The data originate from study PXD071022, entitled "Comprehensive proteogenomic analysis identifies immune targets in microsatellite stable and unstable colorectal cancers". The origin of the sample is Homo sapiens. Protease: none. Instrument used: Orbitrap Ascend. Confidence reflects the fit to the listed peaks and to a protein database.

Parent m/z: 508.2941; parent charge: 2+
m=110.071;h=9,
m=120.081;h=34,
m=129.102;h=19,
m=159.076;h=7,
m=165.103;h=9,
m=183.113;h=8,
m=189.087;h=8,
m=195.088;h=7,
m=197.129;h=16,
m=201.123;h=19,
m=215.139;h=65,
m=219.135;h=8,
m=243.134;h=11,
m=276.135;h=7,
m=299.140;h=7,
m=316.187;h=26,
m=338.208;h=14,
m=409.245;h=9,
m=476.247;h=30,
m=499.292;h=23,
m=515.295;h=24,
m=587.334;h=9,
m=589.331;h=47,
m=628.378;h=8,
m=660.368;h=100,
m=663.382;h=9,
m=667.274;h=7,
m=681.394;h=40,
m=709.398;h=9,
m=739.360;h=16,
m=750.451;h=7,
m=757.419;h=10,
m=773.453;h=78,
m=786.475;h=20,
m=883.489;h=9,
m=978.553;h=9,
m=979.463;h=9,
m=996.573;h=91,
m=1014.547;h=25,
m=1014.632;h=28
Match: EIIAINNTK
Est. probability: 99%
Mods: none
Chemical formula: C44H78N12O15
Mass error: +2.6 ppm
Explained intensity: 44%
Bond coverage: 4 of 8
Source protein: LIM domain only protein 7 (LMO7, Q8WWI1)
Stretches of unproven order: E1-I2, N6-K9
Identified fragments: 476.247 (y4+), 589.331 (y5+), 660.368 (y6+), 773.453 (y7+), 243.134 (b2+), 129.102 (y1-H2O+), 338.208 (b3-H2O+), 409.245 (b4-H2O+), 215.139 (a2+), 499.292 (prec-H2O++)